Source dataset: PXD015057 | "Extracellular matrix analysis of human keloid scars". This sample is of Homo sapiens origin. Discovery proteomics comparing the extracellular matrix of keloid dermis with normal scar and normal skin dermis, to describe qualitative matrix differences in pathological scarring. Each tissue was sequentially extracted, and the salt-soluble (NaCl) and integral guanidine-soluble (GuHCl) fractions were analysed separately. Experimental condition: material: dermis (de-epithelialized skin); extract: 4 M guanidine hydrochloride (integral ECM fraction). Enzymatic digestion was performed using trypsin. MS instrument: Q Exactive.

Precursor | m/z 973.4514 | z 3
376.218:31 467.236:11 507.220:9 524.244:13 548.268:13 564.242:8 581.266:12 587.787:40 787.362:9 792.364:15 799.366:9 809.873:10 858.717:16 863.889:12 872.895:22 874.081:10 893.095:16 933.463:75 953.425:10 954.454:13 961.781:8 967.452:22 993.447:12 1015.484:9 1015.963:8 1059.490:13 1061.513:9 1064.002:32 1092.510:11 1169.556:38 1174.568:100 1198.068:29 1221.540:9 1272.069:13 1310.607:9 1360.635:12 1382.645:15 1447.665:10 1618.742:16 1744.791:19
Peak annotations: 376.218 y4+, 548.268 y6+, 933.463 y10+, 467.236 y10++, 1061.513 y12+, 1174.568 y13+, 587.787 y13++, 1360.635 y15+, 1447.665 y16+, 1618.742 y18+, 809.873 y18++, 1015.484 y22++, 1064.002 y23++, 1092.510 y24++, 1169.556 y26++, 1198.068 y27++, 1310.607 y29++, 1382.645 y31++, 954.454 y32+++, 524.244 b6+, 581.266 b7+, 792.364 b10+, 1059.490 b13+, 1744.791 b20+, 872.895 b20++, 993.447 b23++, 1272.069 b29++, 507.220 b6-NH3+, 564.242 b7-NH3+, 799.366 b19-H2O++, 863.889 b20-H2O++, 967.452 parent-H2O+++
Peptide: GPSGPQGPGGPP[Oxidation]GP[Oxidation]KGNSGEP[Oxidation]GAP[Oxidation]GSKGDTGAK
Confidence: medium